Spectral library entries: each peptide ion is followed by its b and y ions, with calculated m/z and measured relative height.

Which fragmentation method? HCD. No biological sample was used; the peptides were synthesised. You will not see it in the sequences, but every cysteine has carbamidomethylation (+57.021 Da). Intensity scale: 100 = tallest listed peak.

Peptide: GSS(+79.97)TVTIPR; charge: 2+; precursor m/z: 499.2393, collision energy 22
145.061 6 b2
175.119 3 y1
272.172 56 y2
293.190 4 y5++
312.059 6 b3
385.256 17 y3
413.107 2 b4
470.729 2 y8++
486.303 100 y4
512.175 5 b5
585.372 32 y5
613.223 2 b6
686.420 18 y6
726.307 3 b7
853.418 5 y7

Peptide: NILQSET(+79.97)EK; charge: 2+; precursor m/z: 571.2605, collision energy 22
147.113 2 y1
228.134 46 b2
341.218 16 b3
457.169 2 y3
457.697 9 y7++
469.277 3 b4
514.239 5 y8++
556.309 1 b5
586.212 2 y4
673.244 18 y5
801.303 14 y6
914.387 100 y7

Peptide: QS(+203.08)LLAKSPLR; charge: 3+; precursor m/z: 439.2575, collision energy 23
175.119 14 y1
300.695 4 y5++
385.256 33 y3
392.756 11 y7++
449.298 37 y8++
472.288 91 y4
600.383 56 y5
671.420 100 y6
784.504 57 y7
897.588 23 y8

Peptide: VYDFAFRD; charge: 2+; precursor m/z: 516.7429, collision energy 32
263.139 8 b2
290.146 2 y2
378.166 9 b3
437.214 10 y3
508.251 18 y4
655.320 56 y5
770.347 100 y6
933.410 43 y7

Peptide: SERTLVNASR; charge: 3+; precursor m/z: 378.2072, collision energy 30
175.119 17 y1
217.082 2 b2
237.619 3 b4++
262.151 16 y2
294.161 2 b5++
333.188 27 y3
373.183 9 b3
447.231 100 y4
458.770 6 y8++
474.231 30 b4
523.291 2 y9++
546.299 14 y5
587.315 72 b5
659.383 3 y6
686.383 12 b6
800.426 3 b7

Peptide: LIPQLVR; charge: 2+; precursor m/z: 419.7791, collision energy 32
175.119 9 y1
227.175 6 b2
274.187 3 y2
306.695 59 y5++
387.271 24 y3
515.330 31 y4
612.383 100 y5

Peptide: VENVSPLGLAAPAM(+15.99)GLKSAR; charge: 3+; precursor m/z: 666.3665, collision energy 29
175.119 2 y1
229.118 36 b2
333.188 5 y3
343.161 60 b3
442.230 14 b4
461.283 3 y4
473.761 17 y9++
509.279 9 y10++
529.262 10 b5
544.798 13 y11++
601.340 6 y12++
629.850 25 y13++
631.389 5 y6
686.392 7 y14++
734.919 100 y15++
739.398 1 b7
778.424 79 y7
827.969 9 y17++
832.956 2 b17++
849.461 2 y8
876.472 3 b18++
884.991 21 y18++
909.504 1 b9
946.514 62 y9
949.512 5 y19++
1017.551 24 y10
1088.588 24 y11
1201.672 3 y12
1258.694 8 y13
1371.778 1 y14
1468.830 1 y15

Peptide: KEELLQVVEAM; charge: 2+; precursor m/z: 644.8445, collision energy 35
150.058 100 y1
221.095 56 y2
258.145 4 b2
307.181 2 b5++
350.138 7 y3
371.211 20 b6++
387.187 4 b3
420.745 15 b7++
449.206 3 y4
470.279 5 b8++
500.271 9 b4
613.356 15 b5
741.414 28 b6
840.483 37 b7
939.551 13 b8
1068.594 11 b9
1139.631 3 b10

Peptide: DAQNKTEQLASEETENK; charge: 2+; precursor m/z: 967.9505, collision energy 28
261.156 50 y2
429.173 25 b4
491.246 50 y4
620.289 25 y5
658.315 25 b6
787.358 25 b7
810.889 50 y14++
836.363 75 y7
907.400 75 y8
910.437 100 y16++
915.417 25 b8
1020.484 50 y9
1028.501 25 b9
1099.538 50 b10
1148.543 25 y10
1277.586 50 y11
1378.633 75 y12

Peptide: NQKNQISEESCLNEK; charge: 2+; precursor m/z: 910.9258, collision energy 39
147.113 28 y1
243.109 100 b2
276.155 24 y2
371.204 14 b3
390.198 62 y3
485.247 21 b4
503.282 26 y4
663.313 23 y5
750.345 26 y6
1008.430 11 y8
1095.462 32 y9